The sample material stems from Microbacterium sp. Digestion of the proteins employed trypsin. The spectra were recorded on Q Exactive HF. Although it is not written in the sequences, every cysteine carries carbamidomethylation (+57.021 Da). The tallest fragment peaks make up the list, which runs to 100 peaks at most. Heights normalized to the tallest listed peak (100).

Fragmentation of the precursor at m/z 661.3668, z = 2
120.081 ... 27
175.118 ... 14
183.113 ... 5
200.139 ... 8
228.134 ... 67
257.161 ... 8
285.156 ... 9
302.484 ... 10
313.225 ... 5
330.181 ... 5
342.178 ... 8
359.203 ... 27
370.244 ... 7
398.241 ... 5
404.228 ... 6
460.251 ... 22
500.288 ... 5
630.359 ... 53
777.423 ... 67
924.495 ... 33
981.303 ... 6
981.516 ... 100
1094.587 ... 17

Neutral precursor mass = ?
Neutral mass = 2 × (m/z − 1.00728) = 1320.719 Da.

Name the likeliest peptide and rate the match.
GGLLGFFGITPSR
Confidence in the match: 99%

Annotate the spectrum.
120.08: imm(F), 175.12: y1, 200.14: a3, 228.13: b3, 342.18: y3-NH3, 359.20: y3, 370.24: a5, 398.24: b5, 460.25: y4, 630.36: y6, 777.42: y7, 924.50: y8, 981.52: y9, 1094.59: y10

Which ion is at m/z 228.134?
The identity of the m/z 228.134 peak is b3: the first 3 residues (GGL), charge 1+.

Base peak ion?
m/z 981.516 is labelled y9, which refers to the last 9 residues (GFFGITPSR), charge 1+.